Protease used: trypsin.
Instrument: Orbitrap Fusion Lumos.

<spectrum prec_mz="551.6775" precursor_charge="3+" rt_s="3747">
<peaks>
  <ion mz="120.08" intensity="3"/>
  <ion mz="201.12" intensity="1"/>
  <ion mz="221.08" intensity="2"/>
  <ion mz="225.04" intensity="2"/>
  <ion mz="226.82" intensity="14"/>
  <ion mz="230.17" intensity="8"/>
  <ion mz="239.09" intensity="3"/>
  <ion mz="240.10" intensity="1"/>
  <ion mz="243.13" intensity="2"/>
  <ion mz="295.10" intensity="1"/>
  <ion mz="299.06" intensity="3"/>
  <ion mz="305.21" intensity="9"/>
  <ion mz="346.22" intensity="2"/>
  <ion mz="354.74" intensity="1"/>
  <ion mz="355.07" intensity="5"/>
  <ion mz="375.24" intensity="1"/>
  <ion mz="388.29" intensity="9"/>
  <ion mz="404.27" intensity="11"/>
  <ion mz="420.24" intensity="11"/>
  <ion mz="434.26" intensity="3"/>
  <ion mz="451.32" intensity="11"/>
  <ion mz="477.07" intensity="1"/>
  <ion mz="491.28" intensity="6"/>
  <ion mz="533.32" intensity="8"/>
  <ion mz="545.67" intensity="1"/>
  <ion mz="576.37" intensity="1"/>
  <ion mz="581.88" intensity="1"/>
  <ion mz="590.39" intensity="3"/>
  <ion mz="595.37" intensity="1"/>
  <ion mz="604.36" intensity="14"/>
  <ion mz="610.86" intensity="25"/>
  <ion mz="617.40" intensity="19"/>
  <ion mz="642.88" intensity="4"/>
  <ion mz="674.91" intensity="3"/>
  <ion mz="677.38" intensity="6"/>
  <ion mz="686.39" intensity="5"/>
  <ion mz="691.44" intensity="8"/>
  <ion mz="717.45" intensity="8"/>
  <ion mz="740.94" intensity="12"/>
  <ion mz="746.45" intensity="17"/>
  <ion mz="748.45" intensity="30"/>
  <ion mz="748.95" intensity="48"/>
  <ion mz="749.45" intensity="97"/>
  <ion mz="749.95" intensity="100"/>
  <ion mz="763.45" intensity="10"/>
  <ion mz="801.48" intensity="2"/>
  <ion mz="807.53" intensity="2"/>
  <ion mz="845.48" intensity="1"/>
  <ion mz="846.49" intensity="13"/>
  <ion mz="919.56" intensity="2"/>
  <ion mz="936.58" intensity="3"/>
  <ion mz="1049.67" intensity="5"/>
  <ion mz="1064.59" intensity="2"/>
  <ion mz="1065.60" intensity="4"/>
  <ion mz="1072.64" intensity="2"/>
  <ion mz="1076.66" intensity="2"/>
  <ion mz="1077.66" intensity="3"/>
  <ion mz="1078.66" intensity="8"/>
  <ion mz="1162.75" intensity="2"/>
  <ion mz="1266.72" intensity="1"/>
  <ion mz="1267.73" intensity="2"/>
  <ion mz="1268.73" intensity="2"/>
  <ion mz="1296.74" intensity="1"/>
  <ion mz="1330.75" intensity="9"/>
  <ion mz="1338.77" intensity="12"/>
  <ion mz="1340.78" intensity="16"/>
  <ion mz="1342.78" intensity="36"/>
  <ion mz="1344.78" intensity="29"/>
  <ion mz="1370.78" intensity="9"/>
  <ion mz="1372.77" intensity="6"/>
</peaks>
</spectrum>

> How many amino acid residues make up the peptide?
9 residues long.

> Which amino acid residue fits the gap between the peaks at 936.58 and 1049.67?
The spacing of 113.09 matches leucine or isoleucine (L/I), whose residue mass is 113.08.

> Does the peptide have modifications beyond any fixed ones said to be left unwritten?
Yes. What should be reported: a TMTpro tag on the N-terminus and a TMTpro tag on K9.

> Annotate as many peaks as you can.
451.32  y1
354.74  y3²⁺
807.53  y4
404.27  y4²⁺
936.58  y5
1049.67  y6
1162.75  y7
581.88  y7²⁺
617.40  y8²⁺
420.24  b1
491.28  b2
604.36  b3
717.45  b4
846.49  b5
590.39  y2-NH3
691.44  y3-NH3
346.22  y3-NH3²⁺
919.56  y5-NH3
576.37  a3
545.67  precursor-H2O³⁺
305.21  whole tag

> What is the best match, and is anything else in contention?
* (tmtpro)-DALLEVTRK(tmtpro) - 0.99

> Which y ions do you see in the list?
y1, y3, y4, y5, y6, y7 and y8.

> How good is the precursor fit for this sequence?
-0.7 ppm, based on a calculated m/z of 551.6779.

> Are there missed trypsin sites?
The number of missed sites is 1: after R8.